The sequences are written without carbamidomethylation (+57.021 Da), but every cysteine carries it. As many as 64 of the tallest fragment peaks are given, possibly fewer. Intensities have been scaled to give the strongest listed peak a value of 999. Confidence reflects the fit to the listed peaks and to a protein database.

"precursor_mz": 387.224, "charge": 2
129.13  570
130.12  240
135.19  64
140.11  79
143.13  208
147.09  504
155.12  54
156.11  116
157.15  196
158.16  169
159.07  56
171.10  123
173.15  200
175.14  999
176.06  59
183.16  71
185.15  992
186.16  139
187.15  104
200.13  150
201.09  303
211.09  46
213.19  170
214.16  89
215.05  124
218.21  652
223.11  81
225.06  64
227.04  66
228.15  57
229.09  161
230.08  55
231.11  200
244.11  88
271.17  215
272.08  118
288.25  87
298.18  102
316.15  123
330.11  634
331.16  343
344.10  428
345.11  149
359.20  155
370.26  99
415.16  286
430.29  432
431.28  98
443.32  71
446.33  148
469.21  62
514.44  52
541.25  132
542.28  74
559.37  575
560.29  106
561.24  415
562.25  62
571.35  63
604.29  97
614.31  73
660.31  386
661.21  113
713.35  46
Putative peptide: IVDDLAK [very high, 99%]
Modifications: none
Chemical formula: C34H60N8O12
Matched intensity: 35%
Protein: DNA gyrase subunit A (gyrA, P48354)
Residues: 452-458
Organism: Mycolicibacterium smegmatis
Order not fixed by the main ion series: none
Interpreted peaks:
129.13  570 y1-H2O
130.12  240 n/a
135.19  64 n/a
140.11  79 n/a
143.13  208 n/a
147.09  504 y1
155.12  54 n/a
156.11  116 n/a
157.15  196 n/a
158.16  169 n/a
159.07  56 n/a
171.10  123 n/a
173.15  200 n/a
175.14  999 n/a
176.06  59 n/a
183.16  71 n/a
185.15  992 a2
186.16  139 n/a
187.15  104 n/a
200.13  150 y2-H2O
201.09  303 n/a
211.09  46 n/a
213.19  170 b2
214.16  89 n/a
215.05  124 n/a
218.21  652 y2
223.11  81 n/a
225.06  64 n/a
227.04  66 n/a
228.15  57 n/a
229.09  161 n/a
230.08  55 n/a
231.11  200 n/a
244.11  88 n/a
271.17  215 n/a
272.08  118 n/a
288.25  87 n/a
298.18  102 n/a
316.15  123 n/a
330.11  634 n/a
331.16  343 n/a
344.10  428 n/a
345.11  149 n/a
359.20  155 n/a
370.26  99 n/a
415.16  286 a4
430.29  432 n/a
431.28  98 n/a
443.32  71 b4
446.33  148 y4
469.21  62 n/a
514.44  52 n/a
541.25  132 n/a
542.28  74 n/a
559.37  575 n/a
560.29  106 n/a
561.24  415 y5
562.25  62 y5 13C
571.35  63 n/a
604.29  97 n/a
614.31  73 n/a
660.31  386 y6
661.21  113 y6 13C
713.35  46 n/a

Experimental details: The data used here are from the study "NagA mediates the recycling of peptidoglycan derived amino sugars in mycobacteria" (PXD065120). Organism of origin: Mycolicibacterium smegmatis. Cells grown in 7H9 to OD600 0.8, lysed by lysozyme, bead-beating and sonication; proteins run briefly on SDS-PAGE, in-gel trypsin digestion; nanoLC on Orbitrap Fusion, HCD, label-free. Sample conditions: material: whole cells; medium: Middlebrook 7H9; time: mid-exponential phase (OD600 0.8); genotype: nagA deletion mutant. The protein sample was treated with trypsin for digestion. The instrument in this experiment was Orbitrap Fusion. Fragment masses are of low resolution, good to about 0.5 m/z.